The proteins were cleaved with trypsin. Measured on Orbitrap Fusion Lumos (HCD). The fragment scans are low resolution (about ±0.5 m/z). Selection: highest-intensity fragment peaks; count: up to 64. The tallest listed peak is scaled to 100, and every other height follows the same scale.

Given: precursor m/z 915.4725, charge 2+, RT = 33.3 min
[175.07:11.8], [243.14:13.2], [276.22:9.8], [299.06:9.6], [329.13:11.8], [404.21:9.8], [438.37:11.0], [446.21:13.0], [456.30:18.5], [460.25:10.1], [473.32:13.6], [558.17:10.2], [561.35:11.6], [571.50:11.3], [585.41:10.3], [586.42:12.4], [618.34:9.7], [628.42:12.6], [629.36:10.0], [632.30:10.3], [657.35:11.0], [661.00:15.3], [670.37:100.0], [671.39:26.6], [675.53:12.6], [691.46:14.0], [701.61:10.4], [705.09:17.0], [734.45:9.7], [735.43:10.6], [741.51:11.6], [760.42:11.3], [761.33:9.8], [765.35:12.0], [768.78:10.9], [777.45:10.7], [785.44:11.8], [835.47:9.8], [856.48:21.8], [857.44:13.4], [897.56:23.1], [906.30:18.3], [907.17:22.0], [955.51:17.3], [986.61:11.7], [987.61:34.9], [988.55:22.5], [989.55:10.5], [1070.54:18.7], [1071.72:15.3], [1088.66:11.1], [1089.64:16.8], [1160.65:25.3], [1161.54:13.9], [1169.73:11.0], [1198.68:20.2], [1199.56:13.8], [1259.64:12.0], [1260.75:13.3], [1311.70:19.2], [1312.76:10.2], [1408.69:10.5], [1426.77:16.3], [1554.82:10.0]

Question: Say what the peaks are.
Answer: 175.07 = y1, 670.37 = y6, 785.44 = y7, 856.48 = y8, 955.51 = y9, 1070.54 = y10, 1198.68 = y11, 1311.70 = y12, 1426.77 = y13, 1554.82 = y14, 276.22 = b2, 404.21 = b3, 632.30 = b5, 760.42 = b6, 1160.65 = b10, 456.30 = y4-H2O, 1408.69 = y13-H2O, 671.39 = y6 M+1, 1071.72 = y10 M+1, 1161.54 = b10 M+1, 1199.56 = y11 M+1, 1312.76 = y12 M+1

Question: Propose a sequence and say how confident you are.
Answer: KFQDIQDVADPVELGR
Reliability: near certain

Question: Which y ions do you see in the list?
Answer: y1, y6, y7, y8, y9, y10, y11, y12, y13 and y14.

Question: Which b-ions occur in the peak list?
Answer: b2, b3, b5, b6 and b10.

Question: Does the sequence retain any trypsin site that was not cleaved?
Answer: 1, after K1.

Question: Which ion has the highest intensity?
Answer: m/z 670.37, ion y6, the last 6 residues (PVELGR), charge 1+.